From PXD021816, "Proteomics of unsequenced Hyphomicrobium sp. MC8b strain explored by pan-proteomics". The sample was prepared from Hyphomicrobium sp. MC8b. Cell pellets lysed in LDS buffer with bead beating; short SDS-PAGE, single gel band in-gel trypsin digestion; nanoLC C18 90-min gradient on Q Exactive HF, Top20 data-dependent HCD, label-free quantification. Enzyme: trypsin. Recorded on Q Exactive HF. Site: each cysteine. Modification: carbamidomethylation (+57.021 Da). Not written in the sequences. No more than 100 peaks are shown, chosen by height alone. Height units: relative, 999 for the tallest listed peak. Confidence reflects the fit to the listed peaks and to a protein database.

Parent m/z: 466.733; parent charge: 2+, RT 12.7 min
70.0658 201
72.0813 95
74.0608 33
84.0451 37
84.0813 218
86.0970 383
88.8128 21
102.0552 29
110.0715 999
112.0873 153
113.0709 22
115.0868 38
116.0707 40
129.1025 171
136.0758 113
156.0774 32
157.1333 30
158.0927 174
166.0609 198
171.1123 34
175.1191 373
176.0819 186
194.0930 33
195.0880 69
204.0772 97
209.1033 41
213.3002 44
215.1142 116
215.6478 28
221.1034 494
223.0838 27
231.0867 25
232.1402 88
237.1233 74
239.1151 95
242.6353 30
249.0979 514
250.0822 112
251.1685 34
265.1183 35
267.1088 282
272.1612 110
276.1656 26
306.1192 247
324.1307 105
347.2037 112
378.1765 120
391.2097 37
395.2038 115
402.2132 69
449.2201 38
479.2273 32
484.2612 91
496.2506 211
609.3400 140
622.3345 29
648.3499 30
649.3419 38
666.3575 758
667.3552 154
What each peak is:
175.1191	y1 +R
232.1402	y2 +G
395.2038	y3 +Y
496.2506	y4 +T
609.3400	y5 +L
666.3575	y6 +G
402.2132	y7²⁺ +H
267.1088	b2 +EH
324.1307	b3 +G
158.0927	y1-NH3
215.1142	y2-NH3
378.1765	y3-NH3
479.2273	y4-NH3
648.3499	y6-H2O
249.0979	b2-H2O
306.1192	b3-H2O
102.0552	a1
239.1151	a2
171.1123	int. GL
195.0880	int. HG
237.1233	int. TY-CO
265.1183	int. TY
272.1612	int. GLT
74.0608	immonium T
84.0451	immonium E-H2O
86.0970	immonium L/I
110.0715	immonium H
112.0873	immonium R-NH3
136.0758	immonium Y
667.3552	y6 iso1
Proposed sequence: EHGLTYGR
Chance of being right: 99%
Mods: none
Chemical formula: C40H61N13O13
Share of listed intensity explained: 69%
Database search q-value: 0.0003
Observed mass: 931.451 Da
Residues the ladder does not order: none